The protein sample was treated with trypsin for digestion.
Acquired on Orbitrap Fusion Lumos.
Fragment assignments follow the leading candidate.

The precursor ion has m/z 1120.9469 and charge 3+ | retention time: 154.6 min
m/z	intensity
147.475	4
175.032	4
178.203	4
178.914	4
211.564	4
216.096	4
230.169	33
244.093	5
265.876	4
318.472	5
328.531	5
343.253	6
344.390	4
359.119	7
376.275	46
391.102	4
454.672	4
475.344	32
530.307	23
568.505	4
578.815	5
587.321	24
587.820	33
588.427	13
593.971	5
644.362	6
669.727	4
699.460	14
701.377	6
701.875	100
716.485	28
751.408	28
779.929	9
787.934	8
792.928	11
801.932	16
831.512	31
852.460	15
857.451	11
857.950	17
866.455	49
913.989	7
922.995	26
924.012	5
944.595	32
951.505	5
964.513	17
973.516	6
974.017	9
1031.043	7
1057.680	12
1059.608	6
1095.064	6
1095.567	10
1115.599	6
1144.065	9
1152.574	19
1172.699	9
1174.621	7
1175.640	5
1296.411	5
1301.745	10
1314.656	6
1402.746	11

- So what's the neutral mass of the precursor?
  First m/z − 1.00728, then × 3: 3359.819 Da.

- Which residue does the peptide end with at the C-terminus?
  K (lysine).

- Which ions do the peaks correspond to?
  y1 = 376.28, y2 = 475.34, y3 = 588.43, y4 = 716.49, y5 = 831.51, y7 = 1057.68, y8 = 1172.70, y9 = 1301.75, b1 = 343.25, b3 = 587.32, b5 = 1059.61, b5^2 = 530.31, b6^2 = 587.82, b7^2 = 644.36, b8 = 1402.75, b8^2 = 701.88, b9^2 = 751.41, b10^2 = 801.93, b11^2 = 866.46, b12^2 = 923.00, b13^2 = 973.52, b15^2 = 1095.06, b16^2 = 1152.57, y4-NH3 = 699.46, b6-H2O^2 = 578.82, b10-H2O^2 = 792.93, b11-H2O^2 = 857.45, b12-H2O^2 = 913.99, b13-H2O^2 = 964.51, b16-NH3^2 = 1144.07, b19-NH3^2 = 1314.66, internal TN = 216.10, internal NE = 244.09, internal NED = 359.12, intact tag = 230.17, b11-H2O^2+i = 857.95, b13^2+i = 974.02, b15^2+i = 1095.57

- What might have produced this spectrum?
  [+229.1629]-LEDK[+229.1629]DDLDVTELTNEDLLDQLVK[+229.1629] - 99%

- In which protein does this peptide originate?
  Thymopoietin (TMPO, A0ABI7Z603), residues 104 to 126.

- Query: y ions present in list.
  y1, y2, y3, y4, y5, y7, y8 and y9.

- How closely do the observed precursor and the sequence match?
  The m/z calculates to 1120.9462, so the error is +0.6 ppm.